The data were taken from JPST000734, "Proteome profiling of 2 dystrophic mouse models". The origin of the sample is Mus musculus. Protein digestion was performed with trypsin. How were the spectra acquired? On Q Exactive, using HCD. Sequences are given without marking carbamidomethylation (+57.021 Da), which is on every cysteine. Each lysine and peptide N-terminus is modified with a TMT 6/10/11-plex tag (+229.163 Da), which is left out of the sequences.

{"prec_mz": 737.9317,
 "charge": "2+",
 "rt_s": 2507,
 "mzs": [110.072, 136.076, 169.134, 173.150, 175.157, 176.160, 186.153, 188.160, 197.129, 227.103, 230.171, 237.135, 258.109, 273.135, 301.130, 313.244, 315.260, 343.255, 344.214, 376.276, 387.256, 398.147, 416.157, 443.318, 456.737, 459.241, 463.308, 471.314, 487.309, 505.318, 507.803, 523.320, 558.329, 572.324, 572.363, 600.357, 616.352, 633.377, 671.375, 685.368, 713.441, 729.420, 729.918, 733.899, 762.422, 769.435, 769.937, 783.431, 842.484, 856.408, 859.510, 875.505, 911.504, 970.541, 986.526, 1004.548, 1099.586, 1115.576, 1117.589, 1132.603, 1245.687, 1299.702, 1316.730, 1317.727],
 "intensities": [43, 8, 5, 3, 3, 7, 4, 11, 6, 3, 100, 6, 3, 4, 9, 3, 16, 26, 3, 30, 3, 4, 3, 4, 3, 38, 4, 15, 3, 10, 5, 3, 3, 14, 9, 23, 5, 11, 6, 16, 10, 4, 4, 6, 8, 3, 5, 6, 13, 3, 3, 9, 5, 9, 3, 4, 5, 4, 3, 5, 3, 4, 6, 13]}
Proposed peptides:
#1 LQELEQEK (near certain, 99%)
Modified residues: only the fixed ones; Molecular formula: C59[13C]8H113N13[15N]2O21; Monoisotopic mass: 1473.8445 Da; Precursor mass error: +3.0 ppm; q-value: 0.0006; Measured neutral mass: 1473.849 Da; Order taken from the database: none
Ions assigned: y1 at 376.28, y2 at 505.32, y3 at 633.38, y4 at 762.42, y5 at 875.51, y6 at 1004.55, y7 at 1132.60, b1 at 343.26, b2 at 471.31, b3 at 600.36, b4 at 713.44, b5 at 842.48, b6 at 970.54, b7 at 1099.59, y2-H2O at 487.31, y3-NH3 at 616.35, y7-NH3 at 1115.58, a1 at 315.26, a2 at 443.32, a3 at 572.36, precursor-NH3++ at 729.42, tag ion at 230.17, precursor-NH3++ iso1 at 729.92